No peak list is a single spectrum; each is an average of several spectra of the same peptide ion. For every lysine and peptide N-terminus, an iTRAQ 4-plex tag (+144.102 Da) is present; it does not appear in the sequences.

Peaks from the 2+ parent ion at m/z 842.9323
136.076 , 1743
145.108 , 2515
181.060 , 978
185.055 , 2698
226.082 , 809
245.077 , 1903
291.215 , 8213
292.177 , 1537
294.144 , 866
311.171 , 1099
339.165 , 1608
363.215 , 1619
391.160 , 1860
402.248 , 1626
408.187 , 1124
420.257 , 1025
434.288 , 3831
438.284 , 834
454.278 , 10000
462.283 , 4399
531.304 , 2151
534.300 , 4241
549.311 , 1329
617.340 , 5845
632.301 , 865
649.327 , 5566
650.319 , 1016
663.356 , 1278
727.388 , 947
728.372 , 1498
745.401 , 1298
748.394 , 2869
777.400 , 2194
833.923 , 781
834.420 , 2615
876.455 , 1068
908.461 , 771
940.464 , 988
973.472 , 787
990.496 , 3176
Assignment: FAVSNNYQYYK, confident, 99%
Modified residues: only the fixed ones
Chemical formula: C74[13C]6H113N17[15N]2O21
Explained intensity: 61%
Backbone bonds with an ion: 10 of 10
Fragment assignments: 136.076 (Y immonium), 145.108 (cleaved tag), 291.215 (y1+), 292.177 (b1+), 363.215 (b2+), 434.288 (a3+), 454.278 (y2+), 462.283 (b3+), 531.304 (b4-H2O+), 549.311 (b4+), 617.340 (y3+), 663.356 (b5+), 727.388 (y4-H2O+), 728.372 (y4-NH3+), 745.401 (y4+), 777.400 (b6+), 833.923 (p-H2O++), 834.420 (p-NH3++), 908.461 (y5+), 940.464 (b7+)

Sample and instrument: The sample under study is from Plasmodium falciparum. Dissociation method: HCD.